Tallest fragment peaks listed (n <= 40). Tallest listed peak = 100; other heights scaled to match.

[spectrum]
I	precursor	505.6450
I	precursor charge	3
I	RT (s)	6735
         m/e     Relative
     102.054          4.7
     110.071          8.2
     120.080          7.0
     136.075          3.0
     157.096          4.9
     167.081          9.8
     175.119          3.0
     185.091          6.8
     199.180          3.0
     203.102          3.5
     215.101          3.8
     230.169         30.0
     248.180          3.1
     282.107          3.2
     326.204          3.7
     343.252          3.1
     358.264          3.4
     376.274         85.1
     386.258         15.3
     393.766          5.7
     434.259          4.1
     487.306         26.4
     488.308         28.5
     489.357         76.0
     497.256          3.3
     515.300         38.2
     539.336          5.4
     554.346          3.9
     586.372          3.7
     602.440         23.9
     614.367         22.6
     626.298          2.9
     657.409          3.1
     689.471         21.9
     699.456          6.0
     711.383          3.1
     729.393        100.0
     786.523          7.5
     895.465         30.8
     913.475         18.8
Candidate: [TMT6plex]-GVEVDPSLIK[TMT6plex] (99%)
PTMs: a TMT 6/10/11-plex tag on the N-terminus and a TMT 6/10/11-plex tag on K10
Chemical formula: C63[13C]8H121N13[15N]2O20
Precursor mass error: +0.7 ppm
Intensity explained: 85%
Bonds covered: 8 of 9
Protein's organism: Felis catus
Assignments: 102.054 [immonium E], 157.096 [internal-PS-CO], 167.081 [internal-PS-H2O], 185.091 [internal-PS], 215.101 [internal-VD], 230.169 [cleaved tag], 358.264 [a2], 376.274 [y1], 386.258 [b2], 393.766 [y5^2], 487.306 [a3], 489.357 [y2], 515.300 [b3], 586.372 [a4], 602.440 [y3], 614.367 [b4], 689.471 [y4], 711.383 [b5-H2O], 729.393 [b5], 786.523 [y5], 895.465 [b7-H2O], 913.475 [b7]

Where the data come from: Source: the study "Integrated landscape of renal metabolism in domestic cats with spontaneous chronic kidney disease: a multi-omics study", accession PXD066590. Sample from Felis catus. The sample: material: kidney cortex. The protein sample was treated with trypsin for digestion. Run on Orbitrap Fusion Lumos.